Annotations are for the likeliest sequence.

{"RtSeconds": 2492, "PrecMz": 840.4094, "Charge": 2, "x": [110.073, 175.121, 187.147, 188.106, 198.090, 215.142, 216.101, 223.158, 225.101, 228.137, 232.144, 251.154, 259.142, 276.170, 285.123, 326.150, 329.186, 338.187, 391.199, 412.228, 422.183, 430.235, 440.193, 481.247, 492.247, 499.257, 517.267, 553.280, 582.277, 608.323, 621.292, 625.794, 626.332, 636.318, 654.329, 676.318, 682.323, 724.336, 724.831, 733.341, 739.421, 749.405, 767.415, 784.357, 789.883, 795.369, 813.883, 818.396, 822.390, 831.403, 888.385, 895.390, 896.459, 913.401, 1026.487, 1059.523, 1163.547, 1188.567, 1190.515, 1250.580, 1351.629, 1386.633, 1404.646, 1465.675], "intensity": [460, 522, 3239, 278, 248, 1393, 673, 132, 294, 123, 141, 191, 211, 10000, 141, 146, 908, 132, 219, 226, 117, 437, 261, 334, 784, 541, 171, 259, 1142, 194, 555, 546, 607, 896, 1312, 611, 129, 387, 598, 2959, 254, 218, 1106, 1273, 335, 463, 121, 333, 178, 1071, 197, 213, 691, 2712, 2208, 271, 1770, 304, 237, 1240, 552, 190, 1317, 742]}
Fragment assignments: y2 = 276.170, a2 = 187.147, y12++ = 733.341, y7 = 913.401, y8 = 1026.487, y9 = 1163.547, b2 = 215.142, b12 = 1404.646, b6 = 654.329, y6 = 784.357, y10 = 1250.580, y9++ = 582.277, b7 = 767.415, p-H2O++ = 831.403, b3 = 329.186, b6-H2O = 636.318, y4 = 492.247, y12 = 1465.675, b8 = 896.459, int NT = 216.101, y11++ = 676.318, a6 = 626.332, y12-NH3++ = 724.831, y5 = 621.292, y11 = 1351.629, y10++ = 625.794, b5-H2O = 499.257, y1 = 175.121, H immonium = 110.073, b4 = 430.235, y12-H2O++ = 724.336, y13++ = 789.883, b10 = 1188.567, int SH = 225.101, int NT-CO = 188.106, b9 = 1059.523, int NTSH = 440.193, a7 = 739.421, int NT-H2O = 198.090, b4-H2O = 412.228, y3 = 391.199, b7-H2O = 749.405, y7-H2O = 895.390, y2-NH3 = 259.142, int HI = 251.154, b12-H2O = 1386.633, b5 = 517.267, int TSH = 326.150, int HI-CO = 223.158, int SHI = 338.187, int IN = 228.137
Proposed peptides:
#1 TINTSHIEYETDTR, probability 99%
Modifications: none
Formula: C70H110N20O28
Explained intensity: 94%
From protein: Elongation factor Tu (tuf, A0AAW9K5J9)
Observed mass: 1678.804 Da
Residues whose order the peaks leave open: none

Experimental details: Sample conditions: material: bacterial cells; medium: meat simulation medium; time: exponential growth phase. Digest: trypsin. Mass spectrometer Q Exactive HF-X, fragmentation HCD.